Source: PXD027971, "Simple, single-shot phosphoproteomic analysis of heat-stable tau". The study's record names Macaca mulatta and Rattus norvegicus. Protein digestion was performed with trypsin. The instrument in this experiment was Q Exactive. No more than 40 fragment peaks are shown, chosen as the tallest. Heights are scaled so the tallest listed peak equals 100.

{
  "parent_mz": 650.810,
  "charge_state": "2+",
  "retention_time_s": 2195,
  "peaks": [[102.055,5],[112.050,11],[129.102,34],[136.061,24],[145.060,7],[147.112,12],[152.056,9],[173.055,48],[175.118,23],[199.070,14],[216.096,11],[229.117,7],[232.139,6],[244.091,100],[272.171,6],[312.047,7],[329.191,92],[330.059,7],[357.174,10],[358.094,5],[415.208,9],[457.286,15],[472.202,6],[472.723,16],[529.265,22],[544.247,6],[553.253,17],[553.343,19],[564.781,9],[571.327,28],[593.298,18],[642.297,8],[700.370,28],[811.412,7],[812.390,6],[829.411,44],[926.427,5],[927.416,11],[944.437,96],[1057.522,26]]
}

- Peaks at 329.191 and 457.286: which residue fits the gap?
  The peaks are 128.095 apart, matching lysine (K) with residue mass 128.095.

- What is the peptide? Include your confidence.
  DGALDEENKPGR - secure, 99%

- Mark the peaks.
  102.055 E immonium; 145.060 a2; 173.055 b2; 175.118 y1; 216.096 a3; 229.117 int LD; 232.139 y2; 244.091 b3; 329.191 y3; 357.174 b4; 415.208 y7(2+); 457.286 y4; 472.202 b5; 472.723 y8(2+); 529.265 y9(2+); 564.781 y10(2+); 571.327 y5; 593.298 y11(2+); 642.297 prec-NH3(2+); 700.370 y6; 812.390 y7-NH3; 829.411 y7; 926.427 y8-H2O; 927.416 y8-NH3; 944.437 y8; 1057.522 y9